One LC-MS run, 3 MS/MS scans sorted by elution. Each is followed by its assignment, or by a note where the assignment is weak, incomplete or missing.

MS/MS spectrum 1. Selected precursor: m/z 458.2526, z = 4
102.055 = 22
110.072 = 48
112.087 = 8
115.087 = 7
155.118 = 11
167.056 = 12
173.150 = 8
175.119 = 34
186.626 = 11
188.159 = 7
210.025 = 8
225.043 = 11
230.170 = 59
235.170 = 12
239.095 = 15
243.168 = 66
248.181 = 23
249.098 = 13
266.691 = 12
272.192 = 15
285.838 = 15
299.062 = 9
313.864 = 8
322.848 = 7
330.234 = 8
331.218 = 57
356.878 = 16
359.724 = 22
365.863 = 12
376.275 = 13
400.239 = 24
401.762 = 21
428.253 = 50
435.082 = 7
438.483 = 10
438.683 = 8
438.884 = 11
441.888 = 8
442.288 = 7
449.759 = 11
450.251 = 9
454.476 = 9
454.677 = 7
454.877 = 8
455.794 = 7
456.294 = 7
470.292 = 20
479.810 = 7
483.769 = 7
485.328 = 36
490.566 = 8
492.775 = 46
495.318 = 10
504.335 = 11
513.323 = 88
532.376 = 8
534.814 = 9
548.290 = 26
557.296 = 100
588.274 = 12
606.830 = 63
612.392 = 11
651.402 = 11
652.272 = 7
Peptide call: none found
Neutral mass: 1828.981 Da

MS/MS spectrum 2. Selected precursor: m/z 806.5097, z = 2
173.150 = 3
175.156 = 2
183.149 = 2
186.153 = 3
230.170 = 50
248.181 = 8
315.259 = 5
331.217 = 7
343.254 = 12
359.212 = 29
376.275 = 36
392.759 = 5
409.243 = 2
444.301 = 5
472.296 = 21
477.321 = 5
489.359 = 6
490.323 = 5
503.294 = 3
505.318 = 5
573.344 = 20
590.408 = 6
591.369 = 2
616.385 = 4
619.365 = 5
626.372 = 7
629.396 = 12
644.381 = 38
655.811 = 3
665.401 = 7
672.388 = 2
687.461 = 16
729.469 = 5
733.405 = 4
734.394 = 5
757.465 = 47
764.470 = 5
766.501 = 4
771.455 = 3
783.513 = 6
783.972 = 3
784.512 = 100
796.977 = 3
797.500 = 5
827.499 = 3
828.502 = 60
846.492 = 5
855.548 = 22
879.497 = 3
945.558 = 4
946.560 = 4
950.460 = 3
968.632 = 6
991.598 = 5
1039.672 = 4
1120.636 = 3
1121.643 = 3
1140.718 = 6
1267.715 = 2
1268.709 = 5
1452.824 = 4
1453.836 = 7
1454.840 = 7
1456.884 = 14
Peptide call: [TMT6plex]-EITALAPPTIK[TMT6plex] - 99%
Precursor mass error: +2.2 ppm; Backbone bonds with an ion: 10 of 10; Neutral mass: 1611.005 Da
Peak identities: cleaved tag (230.17), a1 (331.22), b1 (359.21), y1 (376.28), y5^2+ (392.76), internal PPTI (409.24), a2 (444.30), b2 (472.30), y2 (489.36), b3 (573.34), y3 (590.41), a4 (616.39), b4-18 (626.37), b4 (644.38), y4 (687.46), a5 (729.47), b5 (757.47), y5-18 (766.50), y5 (784.51), p-18^2+ (797.50), b6 (828.50), y6 (855.55), y7 (968.63), y8 (1039.67), y9 (1140.72)

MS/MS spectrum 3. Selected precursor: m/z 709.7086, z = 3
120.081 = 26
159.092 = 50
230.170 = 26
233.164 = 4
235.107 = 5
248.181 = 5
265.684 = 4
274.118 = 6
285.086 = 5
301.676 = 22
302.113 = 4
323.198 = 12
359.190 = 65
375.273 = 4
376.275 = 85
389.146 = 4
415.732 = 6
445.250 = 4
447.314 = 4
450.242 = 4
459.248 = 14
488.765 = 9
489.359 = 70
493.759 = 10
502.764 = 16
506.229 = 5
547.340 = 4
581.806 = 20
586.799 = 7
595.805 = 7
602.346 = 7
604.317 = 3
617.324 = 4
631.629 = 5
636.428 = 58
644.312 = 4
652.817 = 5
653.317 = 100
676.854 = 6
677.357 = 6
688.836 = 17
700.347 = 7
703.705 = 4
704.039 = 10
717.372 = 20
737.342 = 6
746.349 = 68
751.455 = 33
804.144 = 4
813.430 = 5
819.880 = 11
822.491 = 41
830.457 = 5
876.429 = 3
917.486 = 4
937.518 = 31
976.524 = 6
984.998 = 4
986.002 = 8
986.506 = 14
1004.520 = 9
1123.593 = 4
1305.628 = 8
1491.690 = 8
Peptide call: [TMT6plex]-RTDDISSWDADFLK[TMT6plex] - 99%
Precursor mass error: -0.5 ppm; Backbone bonds with an ion: 11 of 13; Neutral mass: 2126.104 Da
Peak identities: F immonium (120.08), W immonium (159.09), cleaved tag (230.17), internal SW (274.12), b3^2+ (301.68), internal WD (302.11), b4^2+ (359.19), y1 (376.28), internal SWD (389.15), b5^2+ (415.73), b6-18^2+ (450.24), b6^2+ (459.25), y2 (489.36), b7-18^2+ (493.76), b7^2+ (502.76), b8-18^2+ (586.80), b8^2+ (595.81), b3 (602.35), y3 (636.43), b9-18^2+ (644.31), b9^2+ (653.32), b10^2+ (688.84), b4-17 (700.35), p-18^3+ (703.71), p-17^3+ (704.04), b4 (717.37), b11-18^2+ (737.34), b11^2+ (746.35), y4 (751.46), b5-17 (813.43), b12^2+ (819.88), y5 (822.49), b5 (830.46), b13^2+ (876.43), b6 (917.49), y6 (937.52), a7 (976.52), b7-18 (986.51), b7 (1004.52), y7 (1123.59), b9 (1305.63), b11 (1491.69)

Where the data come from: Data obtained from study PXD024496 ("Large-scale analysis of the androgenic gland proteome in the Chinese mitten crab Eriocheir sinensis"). The sample was sourced from Eriocheir sinensis. Digested with trypsin. The mass spectrometer used was Q Exactive HF, with HCD as the fragmentation method.